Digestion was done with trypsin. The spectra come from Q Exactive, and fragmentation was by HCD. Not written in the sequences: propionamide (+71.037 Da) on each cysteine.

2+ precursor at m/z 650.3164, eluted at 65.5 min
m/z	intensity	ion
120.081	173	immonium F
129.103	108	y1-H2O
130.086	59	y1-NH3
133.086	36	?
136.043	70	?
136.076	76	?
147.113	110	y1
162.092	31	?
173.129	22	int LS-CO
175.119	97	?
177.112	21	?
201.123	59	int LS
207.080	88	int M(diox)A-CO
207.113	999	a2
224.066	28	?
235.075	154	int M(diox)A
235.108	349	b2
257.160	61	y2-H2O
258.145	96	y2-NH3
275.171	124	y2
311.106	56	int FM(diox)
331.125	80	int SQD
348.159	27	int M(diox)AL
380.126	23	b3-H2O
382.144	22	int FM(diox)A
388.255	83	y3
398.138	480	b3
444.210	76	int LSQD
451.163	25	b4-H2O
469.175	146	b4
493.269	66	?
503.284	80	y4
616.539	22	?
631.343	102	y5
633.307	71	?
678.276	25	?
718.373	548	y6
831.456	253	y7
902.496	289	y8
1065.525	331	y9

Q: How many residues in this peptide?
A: Residue count: 11.

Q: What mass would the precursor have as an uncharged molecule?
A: Result 1298.618 Da; calc: (m/z − 1.00728) × 2.

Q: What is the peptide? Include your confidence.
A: SFM(diox)ALSQDIQK - 90%